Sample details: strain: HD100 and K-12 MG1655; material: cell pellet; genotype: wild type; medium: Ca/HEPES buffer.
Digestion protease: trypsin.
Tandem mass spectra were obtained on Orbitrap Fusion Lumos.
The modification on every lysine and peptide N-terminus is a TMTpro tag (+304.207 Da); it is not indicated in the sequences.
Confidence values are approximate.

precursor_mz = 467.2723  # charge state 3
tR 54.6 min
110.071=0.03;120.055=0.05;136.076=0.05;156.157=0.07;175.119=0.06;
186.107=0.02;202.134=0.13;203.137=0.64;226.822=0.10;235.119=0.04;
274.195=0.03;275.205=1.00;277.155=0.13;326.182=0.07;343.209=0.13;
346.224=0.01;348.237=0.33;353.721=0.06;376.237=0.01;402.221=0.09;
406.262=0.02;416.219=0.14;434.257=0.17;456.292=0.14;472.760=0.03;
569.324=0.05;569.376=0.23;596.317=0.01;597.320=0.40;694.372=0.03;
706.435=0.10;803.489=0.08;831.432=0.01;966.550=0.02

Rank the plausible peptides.
EYPHLIPAR
ID confidence: secure, 99%

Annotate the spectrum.
110.07	imm H
136.08	imm Y
175.12	y_1+
235.12	internal PH
326.18	y_3-NH3+
343.21	y_3+
353.72	y_6++
406.26	a_1+
416.22	b_4++
434.26	b_1+
456.29	y_4+
472.76	b_5++
569.32	a_2+
569.38	y_5+
597.32	b_2+
694.37	b_3+
706.44	y_6+
803.49	y_7+
831.43	b_4+
966.55	y_8+

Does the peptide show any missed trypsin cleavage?
Zero missed sites.

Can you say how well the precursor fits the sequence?
Calculated m/z 467.2721 implies an error of +0.5 ppm.

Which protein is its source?
Putative TPR domain protein (Bd0123, Q6MRG2), residues 182 to 190.